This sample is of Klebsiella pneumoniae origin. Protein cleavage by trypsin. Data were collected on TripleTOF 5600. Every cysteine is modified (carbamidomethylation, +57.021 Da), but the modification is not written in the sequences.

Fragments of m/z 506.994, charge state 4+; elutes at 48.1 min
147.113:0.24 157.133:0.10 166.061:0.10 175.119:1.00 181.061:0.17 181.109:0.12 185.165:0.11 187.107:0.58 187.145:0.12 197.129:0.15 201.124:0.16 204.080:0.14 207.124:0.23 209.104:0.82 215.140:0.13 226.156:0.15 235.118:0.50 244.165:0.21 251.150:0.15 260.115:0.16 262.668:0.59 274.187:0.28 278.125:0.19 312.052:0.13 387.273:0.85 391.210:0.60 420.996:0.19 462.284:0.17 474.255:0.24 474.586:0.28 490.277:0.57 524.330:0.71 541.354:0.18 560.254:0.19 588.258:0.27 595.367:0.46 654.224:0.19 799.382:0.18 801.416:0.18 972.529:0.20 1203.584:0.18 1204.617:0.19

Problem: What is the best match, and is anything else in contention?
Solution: HAS(+79.97)IVPHCAETFAHLVR - near certain

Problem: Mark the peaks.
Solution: 175.119 = y1 +R | 274.187 = y2 +V | 387.273 = y3 +L | 524.330 = y4 +H | 262.668 = y4++ | 595.367 = y5 +A | 972.529 = y8 +ETF | 1203.584 = y10 +CA | 209.104 = b2 +HA | 588.258 = b5 +S(+79.97)IV | 278.125 = b3-H3PO4 | 391.210 = b4-H3PO4 | 490.277 = b5-H3PO4 | 181.109 = a2 | 197.129 = int VP | 207.124 = int PH-CO | 235.118 = int PH | 251.150 = int HL

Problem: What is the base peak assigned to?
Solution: The ion at m/z 175.119 is y1, corresponding to the last residue (R), charge 1+.

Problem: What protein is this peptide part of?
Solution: Succinate-semialdehyde dehydrogenase (B6I68_16520, A0A9Q5ZYL4), residues 156 to 172 (not unique: other genes encoding it, 11).

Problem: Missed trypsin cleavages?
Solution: No site was missed.